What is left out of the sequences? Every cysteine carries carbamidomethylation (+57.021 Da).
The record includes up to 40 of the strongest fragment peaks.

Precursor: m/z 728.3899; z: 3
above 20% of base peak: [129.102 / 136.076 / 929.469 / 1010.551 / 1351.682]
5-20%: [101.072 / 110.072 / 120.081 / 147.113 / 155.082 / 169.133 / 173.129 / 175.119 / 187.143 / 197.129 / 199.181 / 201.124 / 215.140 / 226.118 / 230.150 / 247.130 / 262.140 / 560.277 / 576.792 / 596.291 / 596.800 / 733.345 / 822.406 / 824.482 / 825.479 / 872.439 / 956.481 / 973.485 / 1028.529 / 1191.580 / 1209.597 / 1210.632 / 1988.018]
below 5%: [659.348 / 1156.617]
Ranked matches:
  VPTLTGEVETKVPVGTQQGDK [0.90]
Chemical formula: C94H159N25O34
Precursor error: -0.1 ppm
Intensity explained: 37%
Backbone bonds with an ion: 6 of 20
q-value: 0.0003
Protein match: Chaperone protein DNAJ, putative (Tb09.211.0330, Q38EC6)
Measured neutral mass: 2182.148 Da
Residues whose order the peaks leave open: V1-P2, T3-K11, P13-V14, G15-G19
Fragment ions:
- y9, 929.469
- y1-H2O, 129.102
- y1, 147.113
- b2, 197.129
- a2, 169.133
- y7, 733.345
- y10, 1028.529
- y2, 262.140
- imm Q, 101.072

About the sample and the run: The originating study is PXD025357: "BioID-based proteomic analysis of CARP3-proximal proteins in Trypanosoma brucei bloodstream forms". This sample is of Trypanosoma brucei origin. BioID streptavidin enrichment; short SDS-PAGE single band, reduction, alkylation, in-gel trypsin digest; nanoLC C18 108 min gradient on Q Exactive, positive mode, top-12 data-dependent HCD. Sample conditions: material: cells; time: bloodstream form. The protease used was trypsin. The mass spectrometer was Q Exactive. The peak lists were processed by MaxQuant, which moves fragments of known charge to their 1+ m/z.